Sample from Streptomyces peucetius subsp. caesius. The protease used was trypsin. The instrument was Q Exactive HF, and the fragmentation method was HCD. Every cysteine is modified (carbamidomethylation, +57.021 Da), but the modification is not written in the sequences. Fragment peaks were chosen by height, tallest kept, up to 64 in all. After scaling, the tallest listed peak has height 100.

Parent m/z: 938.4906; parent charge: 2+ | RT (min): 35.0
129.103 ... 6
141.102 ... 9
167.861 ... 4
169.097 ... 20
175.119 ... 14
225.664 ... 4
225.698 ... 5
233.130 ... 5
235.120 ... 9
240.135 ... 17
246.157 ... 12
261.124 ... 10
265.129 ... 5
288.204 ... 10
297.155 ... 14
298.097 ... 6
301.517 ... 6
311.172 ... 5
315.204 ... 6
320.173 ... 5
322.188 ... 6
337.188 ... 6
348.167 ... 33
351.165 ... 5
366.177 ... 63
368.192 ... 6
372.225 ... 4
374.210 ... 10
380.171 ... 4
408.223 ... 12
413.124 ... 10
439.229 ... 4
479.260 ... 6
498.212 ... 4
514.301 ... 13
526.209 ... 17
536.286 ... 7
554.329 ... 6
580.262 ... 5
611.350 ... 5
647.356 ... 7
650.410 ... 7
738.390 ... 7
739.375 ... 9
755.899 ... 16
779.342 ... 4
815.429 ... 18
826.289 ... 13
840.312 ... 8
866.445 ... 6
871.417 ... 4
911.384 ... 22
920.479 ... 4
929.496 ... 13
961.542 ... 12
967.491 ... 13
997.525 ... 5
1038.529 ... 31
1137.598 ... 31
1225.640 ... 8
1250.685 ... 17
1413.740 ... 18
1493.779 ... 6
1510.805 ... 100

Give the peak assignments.
175.12  y1
288.20  y2
514.30  y4
738.39  y6
866.45  y7
967.49  y8
1038.53  y9
1137.60  y10
1250.69  y11
1413.74  y12
1510.81  y13
755.90  y13^2+
366.18  b3
739.38  b6
1225.64  b11
1493.78  y13-17
815.43  y14-18^2+
348.17  b3-18
929.50  p-18^2+
233.13  int PY-28
235.12  int HP
261.12  int PY
374.21  int PYL

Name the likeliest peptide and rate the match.
EVHPYLVATQSHPELR, 0.99

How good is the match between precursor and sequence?
Expected m/z 938.4892; deviation +1.5 ppm.